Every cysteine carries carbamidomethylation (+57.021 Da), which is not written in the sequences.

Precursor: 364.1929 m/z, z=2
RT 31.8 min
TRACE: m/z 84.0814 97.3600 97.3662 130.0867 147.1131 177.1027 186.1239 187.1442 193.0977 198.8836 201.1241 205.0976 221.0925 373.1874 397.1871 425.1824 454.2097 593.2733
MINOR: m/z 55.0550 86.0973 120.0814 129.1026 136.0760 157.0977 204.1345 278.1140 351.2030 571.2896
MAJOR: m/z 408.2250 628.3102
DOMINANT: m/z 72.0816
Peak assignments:
imm V: 72.0816
imm K-17: 84.0814
imm F: 120.0814
a2: 129.1026
y1-17: 130.0867
imm Y: 136.0760
y1: 147.1131
b2: 157.0977
GF-28 internal: 177.1027
y2-18: 186.1239
GY-28 internal: 193.0977
y2: 204.1345
GF internal: 205.0976
GY internal: 221.0925
GYG internal: 278.1140
y3: 351.2030
y4: 408.2250
GYGF internal: 425.1824
y5: 571.2896
y6: 628.3102
Ranked matches:
- VGYGFGK - 99%
Precursor error: +1.6 ppm
Matched intensity: 89%
Bonds covered: 6 of 6
Observed mass: 726.371 Da
Order taken from the database: none

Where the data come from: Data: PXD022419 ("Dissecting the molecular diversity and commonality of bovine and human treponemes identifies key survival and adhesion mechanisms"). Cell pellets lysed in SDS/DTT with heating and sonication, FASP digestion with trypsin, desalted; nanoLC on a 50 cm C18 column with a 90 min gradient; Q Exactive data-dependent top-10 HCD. Sample conditions: organism: Treponema phagedenis; material: cell pellet. enzyme=trypsin. Acquisition instrument: Q Exactive.